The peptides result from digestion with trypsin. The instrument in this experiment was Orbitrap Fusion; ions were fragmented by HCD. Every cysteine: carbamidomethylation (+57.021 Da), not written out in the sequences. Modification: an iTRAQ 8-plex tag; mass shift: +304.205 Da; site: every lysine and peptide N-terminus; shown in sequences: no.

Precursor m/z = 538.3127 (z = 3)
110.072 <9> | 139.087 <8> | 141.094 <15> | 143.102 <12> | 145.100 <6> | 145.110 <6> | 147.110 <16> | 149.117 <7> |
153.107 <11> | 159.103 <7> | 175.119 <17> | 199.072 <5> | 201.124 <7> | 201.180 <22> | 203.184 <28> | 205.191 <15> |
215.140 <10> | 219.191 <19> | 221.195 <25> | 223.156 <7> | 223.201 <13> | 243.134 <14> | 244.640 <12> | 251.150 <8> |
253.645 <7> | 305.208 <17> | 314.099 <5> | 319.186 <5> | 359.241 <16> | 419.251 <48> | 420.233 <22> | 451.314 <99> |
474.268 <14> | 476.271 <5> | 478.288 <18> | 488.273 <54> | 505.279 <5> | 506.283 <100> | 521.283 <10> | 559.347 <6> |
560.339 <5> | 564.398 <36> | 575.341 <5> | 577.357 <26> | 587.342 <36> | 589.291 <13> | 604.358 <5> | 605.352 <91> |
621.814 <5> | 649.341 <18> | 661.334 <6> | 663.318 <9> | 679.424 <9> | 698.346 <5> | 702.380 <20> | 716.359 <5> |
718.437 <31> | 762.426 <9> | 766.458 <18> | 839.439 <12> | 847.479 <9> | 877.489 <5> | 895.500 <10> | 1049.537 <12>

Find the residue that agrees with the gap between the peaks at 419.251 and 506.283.
Delta = 87.032; match: serine (S) (residue mass 87.032).

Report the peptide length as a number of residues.
It contains 9 residues.

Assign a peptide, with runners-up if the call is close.
#1 NSVIESDLK 99%

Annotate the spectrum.
215.14 → internal IE-CO
243.13 → internal IE
419.25 → b1
451.31 → y1
478.29 → a2
488.27 → b2-H2O
506.28 → b2
564.40 → y2
577.36 → a3
587.34 → b3-H2O
605.35 → b3
679.42 → y3
718.44 → b4
766.46 → y4
847.48 → b5
877.49 → y5-H2O
895.50 → y5
1049.54 → b7

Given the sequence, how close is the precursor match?
The expected m/z is 538.3170, making the error -8.1 ppm.

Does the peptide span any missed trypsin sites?
None present.

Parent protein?
Nebulin isoform 3 (A0A481BBQ7), residues 5581 to 5589 (shared; other genes: 83).